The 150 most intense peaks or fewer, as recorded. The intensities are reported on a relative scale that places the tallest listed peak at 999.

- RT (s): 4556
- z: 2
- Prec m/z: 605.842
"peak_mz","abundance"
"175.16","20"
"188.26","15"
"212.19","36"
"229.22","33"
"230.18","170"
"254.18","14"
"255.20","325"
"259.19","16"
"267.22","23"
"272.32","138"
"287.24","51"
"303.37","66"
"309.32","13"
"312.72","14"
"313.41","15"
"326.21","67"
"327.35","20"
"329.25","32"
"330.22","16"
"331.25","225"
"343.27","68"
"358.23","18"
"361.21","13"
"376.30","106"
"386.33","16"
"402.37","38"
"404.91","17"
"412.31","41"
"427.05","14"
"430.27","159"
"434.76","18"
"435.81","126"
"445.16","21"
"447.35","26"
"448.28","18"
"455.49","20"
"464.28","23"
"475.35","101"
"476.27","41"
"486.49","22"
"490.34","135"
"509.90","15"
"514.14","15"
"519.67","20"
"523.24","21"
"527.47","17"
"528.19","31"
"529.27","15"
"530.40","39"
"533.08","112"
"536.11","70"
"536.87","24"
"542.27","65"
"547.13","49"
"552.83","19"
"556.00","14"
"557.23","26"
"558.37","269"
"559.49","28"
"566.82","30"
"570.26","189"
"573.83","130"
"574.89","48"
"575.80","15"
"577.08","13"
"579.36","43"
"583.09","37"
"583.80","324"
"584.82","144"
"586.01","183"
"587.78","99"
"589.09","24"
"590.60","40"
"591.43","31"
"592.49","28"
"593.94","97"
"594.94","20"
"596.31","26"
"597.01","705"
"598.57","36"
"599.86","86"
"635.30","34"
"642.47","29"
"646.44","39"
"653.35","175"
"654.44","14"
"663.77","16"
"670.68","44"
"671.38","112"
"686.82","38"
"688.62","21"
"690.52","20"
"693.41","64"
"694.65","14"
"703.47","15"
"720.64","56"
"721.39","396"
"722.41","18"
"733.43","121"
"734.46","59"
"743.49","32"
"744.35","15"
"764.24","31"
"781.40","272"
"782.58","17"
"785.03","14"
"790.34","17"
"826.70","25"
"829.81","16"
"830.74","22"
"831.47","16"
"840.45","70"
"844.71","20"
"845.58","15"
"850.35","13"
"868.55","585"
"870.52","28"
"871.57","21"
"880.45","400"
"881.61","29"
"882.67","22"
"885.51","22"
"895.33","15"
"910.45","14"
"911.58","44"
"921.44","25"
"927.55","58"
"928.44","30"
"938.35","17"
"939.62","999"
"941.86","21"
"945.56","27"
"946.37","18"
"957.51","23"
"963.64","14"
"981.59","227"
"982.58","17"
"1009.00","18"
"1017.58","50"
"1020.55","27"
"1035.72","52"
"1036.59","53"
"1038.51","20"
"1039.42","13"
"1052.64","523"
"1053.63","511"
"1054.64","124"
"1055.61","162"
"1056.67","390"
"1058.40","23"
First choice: [TMT6plex]-TVQYFAPR (confidence 0.99)
Elemental formula: C54[13C]4H88N13[15N]O14
Theoretical neutral mass: 1209.6709 Da
Explained intensity: 44%
Bond coverage: 7 of 7
Source protein: Tyrosine-protein kinase ephrin type A/B receptor-like domain-containing protein (PAPYR_9909, A0ABQ8UAX9)
Residues: 43-50
Taxon: Paratrimastix pyriformis
Observed mass: 1209.669 Da
Residues the ladder does not order: none
Ions assigned:
* 939.62 = b6
* 597.01 = prec-H2O 2+
* 868.55 = b5
* 880.45 = y7
* 721.39 = b4
* 255.20 = y2-NH3
* 781.40 = y6
* 558.37 = b3
* 331.25 = b1
* 653.35 = y5
* 430.27 = b2
* 272.32 = y2
* 490.34 = y4
* 343.27 = y3
* 326.21 = y3-NH3
* 1036.59 = b7
* 911.58 = a6
* 412.31 = b2-H2O
* 530.40 = a3
* 402.37 = a2
* 881.61 = y7 isotope
* 559.49 = b3 isotope
* 921.44 = b6-H2O
* 175.16 = y1
* 722.41 = b4 isotope
* 782.58 = y6 isotope
* 654.44 = y5 isotope

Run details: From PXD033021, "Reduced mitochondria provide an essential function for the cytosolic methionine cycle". The specimen is from Paratrimastix pyriformis. The sample: material: cells; tmt channels: differential centrifugation subcellular fractions (LOPIT). Peptides were generated by digestion with trypsin. Precursors were fragmented using CID; instrument: Orbitrap Fusion. Fragment masses are of low resolution, good to about 0.5 m/z.